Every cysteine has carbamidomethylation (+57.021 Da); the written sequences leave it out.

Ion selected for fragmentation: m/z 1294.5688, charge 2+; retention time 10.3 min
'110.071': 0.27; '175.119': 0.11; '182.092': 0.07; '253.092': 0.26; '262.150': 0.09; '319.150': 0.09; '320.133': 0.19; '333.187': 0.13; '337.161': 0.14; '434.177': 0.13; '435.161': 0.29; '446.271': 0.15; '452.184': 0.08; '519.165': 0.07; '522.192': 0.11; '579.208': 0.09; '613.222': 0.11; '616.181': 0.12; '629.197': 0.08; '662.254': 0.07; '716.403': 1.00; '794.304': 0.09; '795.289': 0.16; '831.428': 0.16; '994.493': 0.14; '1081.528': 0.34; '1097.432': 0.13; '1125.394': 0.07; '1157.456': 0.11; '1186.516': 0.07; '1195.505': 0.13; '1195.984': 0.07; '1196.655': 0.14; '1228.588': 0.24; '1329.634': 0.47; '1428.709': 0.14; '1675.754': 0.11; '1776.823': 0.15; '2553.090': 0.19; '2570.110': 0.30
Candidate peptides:
1) QAHDSGTDTSCVTFSYDGNVLASR (confidence 0.99)
Chemical formula: C106H162N32O42S
Theoretical neutral mass: 2587.1245 Da
Precursor mass error: -0.6 ppm
Matched intensity: 77%
Bond coverage: 15 of 23
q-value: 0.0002
Stretches of unproven order: Q1-H3, S5-D8, S10-C11, G18-V20
Labelled peaks: 716.40: y7; 1329.63: y12; 1081.53: y10; 435.16: b4-NH3; 110.07: immonium H; 253.09: HD internal; 1228.59: y11; 320.13: b3-NH3; 831.43: y8; 795.29: b8-NH3; 446.27: y4; 1776.82: y16; 1428.71: y13; 337.16: b3; 994.49: y9; 333.19: y3; 434.18: b4-H2O; 175.12: y1; 1675.75: y15; 522.19: b5-NH3; 262.15: y2; 319.15: b3-H2O; 579.21: b6-NH3; 794.30: b8-H2O; 452.18: b4; 182.09: b2-H2O; 1186.52: y22-NH3^2

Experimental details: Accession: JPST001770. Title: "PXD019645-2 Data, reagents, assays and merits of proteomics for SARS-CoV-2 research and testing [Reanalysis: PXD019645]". Digestion: trypsin. Run on Orbitrap Fusion Lumos.